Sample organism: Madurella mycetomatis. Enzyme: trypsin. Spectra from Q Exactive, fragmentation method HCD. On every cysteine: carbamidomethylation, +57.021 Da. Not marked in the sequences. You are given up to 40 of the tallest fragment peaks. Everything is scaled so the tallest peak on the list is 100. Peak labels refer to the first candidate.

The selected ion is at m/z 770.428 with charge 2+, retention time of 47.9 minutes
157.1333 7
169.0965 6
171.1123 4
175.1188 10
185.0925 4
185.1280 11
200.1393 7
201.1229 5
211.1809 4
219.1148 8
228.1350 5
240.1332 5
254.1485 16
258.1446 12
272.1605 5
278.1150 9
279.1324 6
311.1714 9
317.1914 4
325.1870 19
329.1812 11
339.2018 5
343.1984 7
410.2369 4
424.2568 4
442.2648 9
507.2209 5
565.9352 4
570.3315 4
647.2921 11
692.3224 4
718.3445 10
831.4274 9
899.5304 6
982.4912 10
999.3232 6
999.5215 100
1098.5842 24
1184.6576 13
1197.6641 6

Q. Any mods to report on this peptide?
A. None.

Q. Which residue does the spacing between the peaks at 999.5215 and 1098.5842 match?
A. The two peaks differ by 99.0627; this matches valine (V), residue mass 99.0684.

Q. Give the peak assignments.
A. 157.1333 (a2); 169.0965 (internal PA); 171.1123 (internal AV); 175.1188 (y1); 185.1280 (b2); 201.1229 (internal LS); 240.1332 (internal SAV-18); 254.1485 (b3-18); 258.1446 (internal SAV); 272.1605 (b3); 317.1914 (y3); 325.1870 (b4-18); 329.1812 (internal LGAS); 339.2018 (internal PALG); 343.1984 (b4); 410.2369 (internal PALGA); 424.2568 (b5-18); 442.2648 (b5); 718.3445 (y8); 831.4274 (y9); 982.4912 (y11-17); 999.5215 (y11); 1098.5842 (y12); 1197.6641 (y13)

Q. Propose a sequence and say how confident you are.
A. ALSAVVPALGASGEAAR
Est. probability: 0.99
Not ruled out: none in contention

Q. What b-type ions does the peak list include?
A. b2, b3, b4 and b5.

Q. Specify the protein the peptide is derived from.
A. eIF-2-alpha kinase activator GCN1 (MMYC01_202657, A0A175WD14), residues 563 to 579.

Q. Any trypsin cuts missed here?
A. Zero missed sites.

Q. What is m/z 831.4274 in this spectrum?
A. m/z 831.4274 = y9; the last 9 residues (LGASGEAAR), charge 1+.